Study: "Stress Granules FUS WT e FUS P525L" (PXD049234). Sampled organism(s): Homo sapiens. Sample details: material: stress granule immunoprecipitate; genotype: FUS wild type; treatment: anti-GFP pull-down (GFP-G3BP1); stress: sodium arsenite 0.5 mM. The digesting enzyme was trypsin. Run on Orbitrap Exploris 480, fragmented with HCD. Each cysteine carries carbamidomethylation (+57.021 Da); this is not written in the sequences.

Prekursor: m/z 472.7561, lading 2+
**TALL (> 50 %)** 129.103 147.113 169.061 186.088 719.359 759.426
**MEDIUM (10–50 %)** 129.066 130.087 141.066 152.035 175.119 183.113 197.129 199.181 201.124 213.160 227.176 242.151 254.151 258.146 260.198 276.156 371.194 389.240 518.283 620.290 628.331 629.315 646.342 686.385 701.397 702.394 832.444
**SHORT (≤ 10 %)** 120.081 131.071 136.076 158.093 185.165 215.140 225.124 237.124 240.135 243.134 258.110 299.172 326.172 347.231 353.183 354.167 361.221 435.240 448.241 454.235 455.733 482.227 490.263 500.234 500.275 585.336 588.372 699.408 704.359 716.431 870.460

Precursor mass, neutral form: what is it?
M = (m/z − 1.00728) × 2 = 943.498 Da.

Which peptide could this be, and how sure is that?
GQIQELEK
Certainty: 99%

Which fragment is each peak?
129.10 = y(1)-H2O, 130.09 = y(1)-NH3, 147.11 = y(1), 158.09 = a(2), 169.06 = b(2)-NH3, 186.09 = b(2), 215.14 = internal-EL-CO, 225.12 = internal-EL-H2O, 242.15 = internal-QI, 243.13 = internal-EL, 258.11 = internal-QE, 258.15 = y(2)-H2O, 276.16 = y(2), 299.17 = b(3), 353.18 = internal-IQE-H2O, 371.19 = internal-IQE, 389.24 = y(3), 435.24 = y(7)-H2O 2+, 500.23 = internal-QELE, 500.28 = y(4)-H2O, 518.28 = y(4), 628.33 = y(5)-H2O, 629.32 = y(5)-NH3, 646.34 = y(5), 759.43 = y(6), 870.46 = y(7)-NH3
Probable co-eluting peptide: IIVGDATEK (2+), giving 227.18 = b(2), 448.24 = y(4), 620.29 = y(6), 719.36 = y(7), 832.44 = y(8)